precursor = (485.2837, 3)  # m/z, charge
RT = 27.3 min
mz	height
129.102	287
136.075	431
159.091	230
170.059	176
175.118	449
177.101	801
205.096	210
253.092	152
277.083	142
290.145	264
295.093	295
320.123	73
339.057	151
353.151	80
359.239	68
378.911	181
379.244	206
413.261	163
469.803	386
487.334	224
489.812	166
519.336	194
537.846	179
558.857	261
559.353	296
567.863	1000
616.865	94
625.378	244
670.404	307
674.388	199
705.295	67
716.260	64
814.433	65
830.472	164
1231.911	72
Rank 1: GFDPVLGARPLRR, confident, 99%
Mods: none
Molecular formula: C65H108N22O16
Calculated mass: 1452.8314 Da
Bonds covered: 6 of 12
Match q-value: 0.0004
Protein: ATP-dependent Clp protease ATP-binding subunit ClpC1 (clpC1, A0R574)
Organism: Mycolicibacterium smegmatis
Assignments: 175.12 = y1; 177.10 = a2; 205.10 = b2; 320.12 = b3; 378.91 = y10^3; 379.24 = y10^3+i; 413.26 = y7^2; 469.80 = y8^2; 519.34 = y9^2; 559.35 = y10-NH3^2; 567.86 = y10^2; 616.87 = y11-NH3^2; 625.38 = y11^2

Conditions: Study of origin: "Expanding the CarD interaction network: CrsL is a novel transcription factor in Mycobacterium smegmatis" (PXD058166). Sample origin: Mycolicibacterium smegmatis. Protease: trypsin. Instrument: Orbitrap Fusion Lumos; fragmentation: HCD.